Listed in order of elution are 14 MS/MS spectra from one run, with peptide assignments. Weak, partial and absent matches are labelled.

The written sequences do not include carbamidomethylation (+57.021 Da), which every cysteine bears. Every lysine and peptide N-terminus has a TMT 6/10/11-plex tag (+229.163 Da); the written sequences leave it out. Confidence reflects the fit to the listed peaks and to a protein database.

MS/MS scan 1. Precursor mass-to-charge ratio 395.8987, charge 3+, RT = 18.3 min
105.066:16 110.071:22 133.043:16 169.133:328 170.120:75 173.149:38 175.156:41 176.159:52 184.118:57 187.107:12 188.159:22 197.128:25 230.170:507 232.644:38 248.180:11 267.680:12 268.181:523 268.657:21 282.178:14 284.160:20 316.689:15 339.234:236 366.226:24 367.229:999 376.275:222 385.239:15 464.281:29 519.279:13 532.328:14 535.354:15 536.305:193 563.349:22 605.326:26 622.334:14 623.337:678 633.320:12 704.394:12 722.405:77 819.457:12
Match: unidentified
Measured neutral mass: 1184.674 Da

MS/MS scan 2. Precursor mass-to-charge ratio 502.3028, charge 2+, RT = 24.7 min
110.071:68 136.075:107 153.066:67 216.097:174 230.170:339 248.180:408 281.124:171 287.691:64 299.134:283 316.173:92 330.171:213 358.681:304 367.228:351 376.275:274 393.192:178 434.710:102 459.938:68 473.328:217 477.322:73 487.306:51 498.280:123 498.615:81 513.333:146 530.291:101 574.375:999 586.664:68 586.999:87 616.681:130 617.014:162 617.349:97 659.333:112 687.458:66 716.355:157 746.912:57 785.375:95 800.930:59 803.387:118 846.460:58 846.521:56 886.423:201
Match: no reliable match
Measured neutral mass: 1002.591 Da

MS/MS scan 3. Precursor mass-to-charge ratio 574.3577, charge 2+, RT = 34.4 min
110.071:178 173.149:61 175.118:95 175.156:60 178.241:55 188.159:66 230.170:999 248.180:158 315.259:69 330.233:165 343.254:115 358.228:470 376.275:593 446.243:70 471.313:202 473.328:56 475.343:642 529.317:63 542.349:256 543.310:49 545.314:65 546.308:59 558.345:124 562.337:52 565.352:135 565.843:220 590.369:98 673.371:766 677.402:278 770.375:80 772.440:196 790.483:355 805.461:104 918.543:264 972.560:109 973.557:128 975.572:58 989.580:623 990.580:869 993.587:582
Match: no peptide assigned
Measured neutral mass: 1146.701 Da

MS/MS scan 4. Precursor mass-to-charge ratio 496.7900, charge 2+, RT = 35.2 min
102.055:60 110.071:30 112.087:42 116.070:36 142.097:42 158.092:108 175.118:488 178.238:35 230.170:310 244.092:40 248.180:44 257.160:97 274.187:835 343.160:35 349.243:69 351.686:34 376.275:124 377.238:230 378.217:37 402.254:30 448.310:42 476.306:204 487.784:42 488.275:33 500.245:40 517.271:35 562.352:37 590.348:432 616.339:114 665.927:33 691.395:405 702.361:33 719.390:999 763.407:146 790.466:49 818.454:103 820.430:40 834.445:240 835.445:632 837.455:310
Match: no reliable match
Measured neutral mass: 991.565 Da

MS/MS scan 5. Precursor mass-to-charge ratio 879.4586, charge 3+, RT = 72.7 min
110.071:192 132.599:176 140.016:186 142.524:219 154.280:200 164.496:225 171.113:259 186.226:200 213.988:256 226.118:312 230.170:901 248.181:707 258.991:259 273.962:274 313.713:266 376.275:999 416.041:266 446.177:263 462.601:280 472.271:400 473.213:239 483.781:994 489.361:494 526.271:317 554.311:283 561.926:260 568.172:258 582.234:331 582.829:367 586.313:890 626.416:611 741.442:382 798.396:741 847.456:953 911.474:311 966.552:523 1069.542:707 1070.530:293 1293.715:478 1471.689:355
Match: unknown
Measured neutral mass: 2635.354 Da

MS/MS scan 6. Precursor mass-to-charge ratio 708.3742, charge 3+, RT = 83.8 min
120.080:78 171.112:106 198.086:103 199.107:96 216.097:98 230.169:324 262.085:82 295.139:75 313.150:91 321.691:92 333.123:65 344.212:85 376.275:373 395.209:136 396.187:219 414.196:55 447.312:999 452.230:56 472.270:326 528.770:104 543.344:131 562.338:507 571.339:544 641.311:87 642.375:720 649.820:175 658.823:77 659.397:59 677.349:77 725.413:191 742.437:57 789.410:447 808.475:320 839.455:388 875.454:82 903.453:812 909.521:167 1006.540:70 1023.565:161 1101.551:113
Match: QNVMSSRSSFQHEK - 80%
Measured neutral mass: 2122.101 Da
Peak annotations: 642.38 y(3); 571.34 b(3); 789.41 b(5); 376.28 y(1); 472.27 b(2); 230.17 whole tag; 543.34 a(3); 321.69 y(3)²⁺; 120.08 Imm-F

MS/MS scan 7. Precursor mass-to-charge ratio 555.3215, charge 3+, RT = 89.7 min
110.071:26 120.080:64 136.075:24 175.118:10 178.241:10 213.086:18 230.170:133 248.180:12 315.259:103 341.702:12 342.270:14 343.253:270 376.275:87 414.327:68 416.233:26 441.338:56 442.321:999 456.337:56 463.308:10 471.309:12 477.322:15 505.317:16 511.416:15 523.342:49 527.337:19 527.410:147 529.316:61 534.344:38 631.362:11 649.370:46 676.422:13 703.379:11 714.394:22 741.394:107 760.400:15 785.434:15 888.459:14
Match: none found
Measured neutral mass: 1662.943 Da

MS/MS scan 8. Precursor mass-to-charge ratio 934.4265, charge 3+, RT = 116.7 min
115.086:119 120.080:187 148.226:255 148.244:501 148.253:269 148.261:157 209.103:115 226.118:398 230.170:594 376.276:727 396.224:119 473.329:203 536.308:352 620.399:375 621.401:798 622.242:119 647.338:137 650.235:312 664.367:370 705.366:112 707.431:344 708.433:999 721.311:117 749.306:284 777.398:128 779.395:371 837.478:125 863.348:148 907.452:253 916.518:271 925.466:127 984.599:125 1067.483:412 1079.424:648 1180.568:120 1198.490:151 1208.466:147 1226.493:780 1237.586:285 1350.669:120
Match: unknown
Measured neutral mass: 2800.258 Da

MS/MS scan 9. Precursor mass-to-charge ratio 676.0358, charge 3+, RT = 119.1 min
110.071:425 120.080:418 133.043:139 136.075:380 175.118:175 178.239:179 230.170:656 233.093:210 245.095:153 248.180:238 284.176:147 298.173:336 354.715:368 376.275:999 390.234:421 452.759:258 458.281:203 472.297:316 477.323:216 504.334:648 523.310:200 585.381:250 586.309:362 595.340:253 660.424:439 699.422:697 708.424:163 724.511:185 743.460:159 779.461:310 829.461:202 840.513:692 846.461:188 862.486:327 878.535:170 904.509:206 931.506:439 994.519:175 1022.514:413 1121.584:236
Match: no confident match
Measured neutral mass: 2025.086 Da

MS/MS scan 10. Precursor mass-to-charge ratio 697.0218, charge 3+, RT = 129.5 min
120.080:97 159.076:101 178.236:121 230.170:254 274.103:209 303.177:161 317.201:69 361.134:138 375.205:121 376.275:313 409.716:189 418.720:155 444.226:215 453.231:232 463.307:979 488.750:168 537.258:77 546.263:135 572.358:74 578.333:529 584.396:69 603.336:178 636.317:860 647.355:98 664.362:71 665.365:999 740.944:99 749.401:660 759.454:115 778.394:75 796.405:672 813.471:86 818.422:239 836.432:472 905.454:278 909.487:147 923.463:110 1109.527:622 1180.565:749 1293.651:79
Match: unassigned
Measured neutral mass: 2088.044 Da

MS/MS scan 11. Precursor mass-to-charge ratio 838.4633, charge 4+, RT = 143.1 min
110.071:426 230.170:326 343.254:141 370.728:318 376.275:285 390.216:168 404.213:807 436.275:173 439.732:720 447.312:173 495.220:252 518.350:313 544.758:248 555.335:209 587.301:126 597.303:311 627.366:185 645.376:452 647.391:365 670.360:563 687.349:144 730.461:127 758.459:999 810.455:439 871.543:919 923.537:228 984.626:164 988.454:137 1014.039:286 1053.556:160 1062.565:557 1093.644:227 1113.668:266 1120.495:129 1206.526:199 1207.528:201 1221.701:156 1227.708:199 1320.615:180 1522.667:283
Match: no reliable match
Measured neutral mass: 3349.824 Da

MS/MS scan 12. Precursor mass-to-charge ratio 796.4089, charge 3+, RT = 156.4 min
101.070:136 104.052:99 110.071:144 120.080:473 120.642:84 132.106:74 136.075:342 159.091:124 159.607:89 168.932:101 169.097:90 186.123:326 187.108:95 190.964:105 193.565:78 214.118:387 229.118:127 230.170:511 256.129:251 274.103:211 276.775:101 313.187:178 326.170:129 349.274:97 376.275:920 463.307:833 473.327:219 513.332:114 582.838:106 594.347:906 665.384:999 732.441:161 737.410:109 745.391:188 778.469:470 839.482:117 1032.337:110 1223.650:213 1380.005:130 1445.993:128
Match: unknown
Measured neutral mass: 2386.205 Da

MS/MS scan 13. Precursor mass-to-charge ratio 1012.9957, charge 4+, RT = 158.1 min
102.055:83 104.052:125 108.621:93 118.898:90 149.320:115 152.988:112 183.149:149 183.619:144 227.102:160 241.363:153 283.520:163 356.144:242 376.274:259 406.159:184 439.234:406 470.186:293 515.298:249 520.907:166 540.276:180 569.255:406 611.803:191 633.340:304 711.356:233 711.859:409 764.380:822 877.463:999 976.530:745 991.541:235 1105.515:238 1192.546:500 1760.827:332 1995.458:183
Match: unknown
Measured neutral mass: 4047.954 Da
Several fragments fit a peptide of similar m/z: ASSTGMIVMDGVEVPEENVLPDVSGLSGPFGCLNNAR/4 at m/z 1012.75, with 633.34 b(5); 764.38 b(6); 877.46 b(7); 976.53 b(8); 1105.52 y(10); 1192.55 y(11); 1760.83 y(17)

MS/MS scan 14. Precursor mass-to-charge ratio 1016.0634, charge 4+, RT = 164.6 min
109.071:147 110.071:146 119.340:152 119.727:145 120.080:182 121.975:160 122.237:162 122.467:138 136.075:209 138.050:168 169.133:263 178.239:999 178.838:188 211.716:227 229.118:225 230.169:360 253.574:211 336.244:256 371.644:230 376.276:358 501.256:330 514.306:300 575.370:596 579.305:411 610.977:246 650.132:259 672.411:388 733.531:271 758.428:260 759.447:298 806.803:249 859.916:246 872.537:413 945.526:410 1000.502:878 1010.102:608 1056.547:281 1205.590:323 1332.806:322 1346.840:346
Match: VITESLNTSQYTYEIAPVFVLMEEEVLKK - 90%
Precursor error: -1.4 ppm
Protein match: Cysteine sulfinic acid decarboxylase (CSAD, A0ABI8AMP6)
Position in protein: 153-181
Measured neutral mass: 4060.224 Da
Peak annotations: 1010.10 y(13)²⁺; 872.54 b(6); 672.41 b(4); 230.17 whole tag; 376.28 y(1); 1332.81 y(7); 759.45 b(5); 733.53 y(2); 136.08 Imm-Y; 120.08 Imm-F

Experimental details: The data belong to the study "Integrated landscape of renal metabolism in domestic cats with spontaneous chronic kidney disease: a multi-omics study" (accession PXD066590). The sample material stems from Felis catus. Sample conditions: material: kidney cortex. Protease used: trypsin. The instrument used was Orbitrap Fusion Lumos.